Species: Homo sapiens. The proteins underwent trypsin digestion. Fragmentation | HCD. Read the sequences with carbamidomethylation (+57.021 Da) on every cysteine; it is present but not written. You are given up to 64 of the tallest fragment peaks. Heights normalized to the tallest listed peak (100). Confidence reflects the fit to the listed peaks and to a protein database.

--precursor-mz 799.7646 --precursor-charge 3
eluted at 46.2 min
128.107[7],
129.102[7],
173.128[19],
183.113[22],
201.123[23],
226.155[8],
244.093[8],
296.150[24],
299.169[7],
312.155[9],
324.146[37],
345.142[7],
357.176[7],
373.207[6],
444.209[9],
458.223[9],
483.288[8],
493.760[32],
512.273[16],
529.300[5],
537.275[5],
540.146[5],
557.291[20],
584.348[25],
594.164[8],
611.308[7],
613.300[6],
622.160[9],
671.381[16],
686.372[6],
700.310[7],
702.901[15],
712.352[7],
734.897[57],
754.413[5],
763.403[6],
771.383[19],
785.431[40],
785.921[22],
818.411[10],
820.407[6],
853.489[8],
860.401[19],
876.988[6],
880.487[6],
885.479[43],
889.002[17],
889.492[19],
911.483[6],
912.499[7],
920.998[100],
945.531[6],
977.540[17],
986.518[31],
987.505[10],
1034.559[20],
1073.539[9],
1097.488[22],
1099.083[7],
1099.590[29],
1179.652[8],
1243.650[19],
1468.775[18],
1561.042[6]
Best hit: VTENLASLTPKGLSPAM[Oxidation]SPALQR - high
Calculated mass: 2396.2733 Da | Error: -0.6 ppm | Share of listed intensity explained: 67% | Bond coverage: 14 of 22 | Neutral mass: 2396.272 Da
Fragment annotation: {"y18++": 920.998, "y14++": 734.897, "y17++": 885.479, "y15++": 785.431, "y9++": 493.760, "y9+": 986.518, "y5+": 584.348, "b2+": 201.123, "b2-H2O+": 183.113, "y20++": 1034.559, "b5+": 557.291, "a2+": 173.128, "y12+": 1243.650, "y14+": 1468.775, "y19++": 977.540, "y18-CH4SO++": 889.002, "y6+": 671.381, "y14-CH4SO++": 702.901, "y7+": 818.411, "b4+": 444.209, "y10+": 1073.539, "internal TENL": 458.223, "b3-H2O+": 312.155, "y12-CH4SO+": 1179.652, "internal EN": 244.093, "internal PK": 226.155, "internal PKGLS": 483.288, "b6-NH3+": 611.308, "y21++": 1099.083, "internal ENL": 357.176, "internal NLA": 299.169, "y13++": 686.372, "internal ASLT": 373.207, "b9-H2O+": 911.483, "y7-CH4SO+": 754.413, "a5+": 529.300, "y10++": 537.275}